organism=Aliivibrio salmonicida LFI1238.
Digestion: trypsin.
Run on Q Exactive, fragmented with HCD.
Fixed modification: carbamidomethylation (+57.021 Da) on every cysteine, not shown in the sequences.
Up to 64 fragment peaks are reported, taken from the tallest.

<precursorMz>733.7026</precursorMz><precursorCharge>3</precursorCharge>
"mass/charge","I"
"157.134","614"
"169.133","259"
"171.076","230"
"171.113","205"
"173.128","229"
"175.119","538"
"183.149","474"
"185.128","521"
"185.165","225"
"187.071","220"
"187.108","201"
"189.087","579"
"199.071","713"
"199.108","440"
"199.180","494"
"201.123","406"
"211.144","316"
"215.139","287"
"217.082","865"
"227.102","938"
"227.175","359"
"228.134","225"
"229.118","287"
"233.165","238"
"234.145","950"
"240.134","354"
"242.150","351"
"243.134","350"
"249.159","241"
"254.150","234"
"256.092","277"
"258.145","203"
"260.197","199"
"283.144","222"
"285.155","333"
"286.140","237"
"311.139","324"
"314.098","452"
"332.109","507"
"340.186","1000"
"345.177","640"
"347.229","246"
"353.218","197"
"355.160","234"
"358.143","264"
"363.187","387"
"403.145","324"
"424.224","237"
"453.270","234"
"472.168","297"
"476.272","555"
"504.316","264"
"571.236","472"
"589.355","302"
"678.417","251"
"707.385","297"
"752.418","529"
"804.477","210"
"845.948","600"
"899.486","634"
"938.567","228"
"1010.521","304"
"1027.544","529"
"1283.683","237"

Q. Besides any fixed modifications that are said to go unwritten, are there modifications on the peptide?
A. Negative.

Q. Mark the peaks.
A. [(234.15, "y2 +SK"), (363.19, "y3 +E"), (476.27, "y4 +I"), (589.36, "y5 +I"), (752.42, "y6 +Y"), (899.49, "y7 +F"), (1027.54, "y8 +Q"), (217.08, "b2 +DT"), (332.11, "b3 +D"), (403.15, "b4 +A"), (345.18, "y3-18"), (1010.52, "y8-17"), (199.07, "b2-18"), (314.10, "b3-18"), (472.17, "b5-18"), (571.24, "b6-18"), (189.09, "a2"), (240.13, "internal-ASV-18"), (258.15, "internal-ASV"), (340.19, "internal-PEL"), (358.14, "internal-MPE"), (424.22, "internal-FYI"), (453.27, "internal-PELI")]

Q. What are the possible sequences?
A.
1. DTDASVMPELIQFYIIESK - 0.99

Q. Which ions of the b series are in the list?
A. b2, b3 and b4.

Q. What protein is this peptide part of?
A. histidine kinase (VSAL_II0307, B6EQT3), residues 653 to 671.

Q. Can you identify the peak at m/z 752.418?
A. m/z 752.418 is assigned as y6, that is, the last 6 residues (YIIESK), charge 1+.